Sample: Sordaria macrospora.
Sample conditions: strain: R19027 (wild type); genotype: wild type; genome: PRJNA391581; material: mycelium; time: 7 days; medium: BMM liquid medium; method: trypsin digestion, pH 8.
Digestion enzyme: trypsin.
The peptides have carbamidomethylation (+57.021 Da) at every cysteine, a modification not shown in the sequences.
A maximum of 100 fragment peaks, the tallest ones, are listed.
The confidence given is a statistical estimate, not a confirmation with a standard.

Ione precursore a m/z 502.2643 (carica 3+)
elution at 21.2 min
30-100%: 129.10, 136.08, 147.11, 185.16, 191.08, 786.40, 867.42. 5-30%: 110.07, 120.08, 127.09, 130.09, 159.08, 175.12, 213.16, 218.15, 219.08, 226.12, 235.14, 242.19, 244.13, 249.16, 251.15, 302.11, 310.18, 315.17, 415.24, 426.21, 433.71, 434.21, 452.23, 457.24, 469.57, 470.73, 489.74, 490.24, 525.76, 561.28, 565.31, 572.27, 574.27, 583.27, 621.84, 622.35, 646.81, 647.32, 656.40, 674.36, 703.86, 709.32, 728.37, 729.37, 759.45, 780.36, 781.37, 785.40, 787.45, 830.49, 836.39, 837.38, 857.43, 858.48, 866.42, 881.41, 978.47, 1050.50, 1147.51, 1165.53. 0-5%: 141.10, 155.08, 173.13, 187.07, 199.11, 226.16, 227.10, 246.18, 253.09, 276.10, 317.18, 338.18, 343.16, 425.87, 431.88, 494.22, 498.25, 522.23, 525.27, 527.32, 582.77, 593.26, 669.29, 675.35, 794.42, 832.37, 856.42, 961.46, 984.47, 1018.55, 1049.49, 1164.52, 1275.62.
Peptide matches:
#1 VLKDAPTAHDFYK (prob. 99%)
Modifications: none
Theoretical neutral mass: 1503.7722 Da
From protein: Myosin-1 (SMACR_05008, A0A8S8ZZM2)
Stretches of unproven order: V1-L2
Annotation: 147.11 y1 +K, 310.18 y2 +Y, 457.24 y3 +F, 572.27 y4 +D, 709.32 y5 +H, 780.36 y6 +A, 881.41 y7 +T, 978.47 y8 +P, 489.74 y8++, 1049.49 y9 +A, 1164.52 y10 +D, 582.77 y10++, 646.81 y11++ +K, 213.16 b2 +VL, 527.32 b5 +KDA, 129.10 y1-H2O, 130.09 y1-NH3, 961.46 y8-NH3, 1147.51 y10-NH3, 574.27 y10-NH3++, 1275.62 y11-NH3, 185.16 a2, 315.17 internal-KDA, 522.23 internal-PTAHD, 669.29 internal-PTAHDF, 120.08 imm F, 136.08 imm Y